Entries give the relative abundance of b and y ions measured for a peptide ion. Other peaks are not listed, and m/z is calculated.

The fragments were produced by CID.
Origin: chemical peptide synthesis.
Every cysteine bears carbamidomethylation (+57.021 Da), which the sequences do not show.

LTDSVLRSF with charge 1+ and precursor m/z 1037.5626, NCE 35
[330.166,1] b3
[409.219,1] y3
[417.198,1] b4
[516.266,3] b5
[522.303,1] y4
[621.372,1] y5
[629.350,1] b6
[708.404,100] y6
[785.452,13] b7
[823.431,4] y7
[872.484,9] b8
[924.479,1] y8

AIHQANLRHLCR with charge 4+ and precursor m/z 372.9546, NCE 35
[168.078,1] y2(2+)
[175.119,11] y1
[185.128,50] b2
[224.620,42] y3(2+)
[261.145,4] b5(2+)
[285.497,9] y6(3+)
[293.150,5] y4(2+)
[318.167,27] b6(2+)
[323.512,18] y7(3+)
[335.150,30] y2
[347.191,21] y8(3+)
[347.862,47] b9(3+)
[374.709,1] b7(2+)
[385.556,3] b10(3+)
[389.877,49] y9(3+)
[427.743,44] y6(2+)
[448.234,30] y3
[450.246,13] b4
[452.759,14] b8(2+)
[473.258,100] y11(3+)
[484.764,46] y7(2+)
[520.283,56] y8(2+)
[521.283,64] b5
[521.289,64] b9(2+)
[577.831,1] b10(2+)
[584.312,89] y9(2+)
[585.293,34] y4
[635.326,3] b6
[652.841,2] y10(2+)
[657.846,1] b11(2+)
[709.383,1] y11(2+)
[748.410,1] b7
[904.511,1] b8

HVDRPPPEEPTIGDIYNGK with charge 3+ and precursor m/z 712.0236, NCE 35
[204.134,1] y2
[237.135,4] b2
[241.124,1] y4(2+)
[254.635,1] b4(2+)
[303.161,1] b5(2+)
[318.177,4] y3
[352.162,4] b3
[355.179,2] y6(2+)
[400.214,4] b7(2+)
[440.232,8] y8(2+)
[464.735,9] b8(2+)
[481.241,11] y4
[508.263,17] b4
[529.257,37] b9(2+)
[539.282,26] y10(2+)
[577.783,8] b10(2+)
[594.325,18] y5
[603.804,16] y11(2+)
[605.315,5] b5
[628.307,16] b11(2+)
[668.325,23] y12(2+)
[684.849,30] b12(2+)
[702.368,100] b6
[716.851,2] y13(2+)
[765.378,8] y14(2+)
[766.373,35] y7
[770.873,27] b14(2+)
[813.904,15] y15(2+)
[827.415,17] b15(2+)
[879.457,17] y8
[891.955,9] y16(2+)
[908.947,11] b16(2+)
[928.464,13] b8
[949.468,78] y17(2+)
[980.505,7] y9
[994.479,6] b18(2+)
[999.002,16] y18(2+)
[1057.506,31] b9
[1077.557,23] y10
[1154.559,1] b10
[1206.600,3] y11
[1255.607,1] b11
[1432.695,1] y13
[1540.739,1] b14
[1626.801,1] y15
[1653.823,1] b15

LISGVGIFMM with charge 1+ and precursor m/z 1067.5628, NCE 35
[314.207,1] b3
[371.229,2] b4
[428.167,6] y3
[470.297,4] b5
[527.319,19] b6
[541.251,4] y4
[598.273,15] y5
[640.403,48] b7
[697.341,6] y6
[754.363,22] y7
[787.471,100] b8
[841.395,64] y8
[918.512,89] b9
[954.479,5] y9

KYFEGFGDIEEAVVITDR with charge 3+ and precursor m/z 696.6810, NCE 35
[220.121,1] b3(2+)
[290.146,15] y2
[292.166,1] b2
[302.177,1] y5(2+)
[313.153,1] b5(2+)
[351.711,3] y6(2+)
[387.229,2] y7(2+)
[391.194,40] y3
[415.198,1] b7(2+)
[439.234,5] b3
[472.711,1] b8(2+)
[504.278,93] y4
[516.272,10] y9(2+)
[529.253,4] b9(2+)
[568.277,6] b4
[603.346,100] y5
[625.298,5] b5
[630.328,3] y11(2+)
[658.296,16] b11(2+)
[658.838,16] y12(2+)
[702.414,3] y6
[732.372,1] y13(2+)
[772.366,6] b6
[773.452,9] y7
[792.883,51] b14(2+)
[825.404,2] y15(2+)
[849.425,62] b15(2+)
[899.949,32] b16(2+)
[902.494,9] y8
[944.415,4] b8
[957.462,4] b17(2+)
[980.470,5] y17(2+)
[1031.537,3] y9
[1057.499,2] b9
[1144.621,1] y10
[1186.542,3] b10
[1259.648,4] y11
[1315.584,1] b11
[1316.669,1] y12
[1386.621,4] b12
[1485.690,1] b13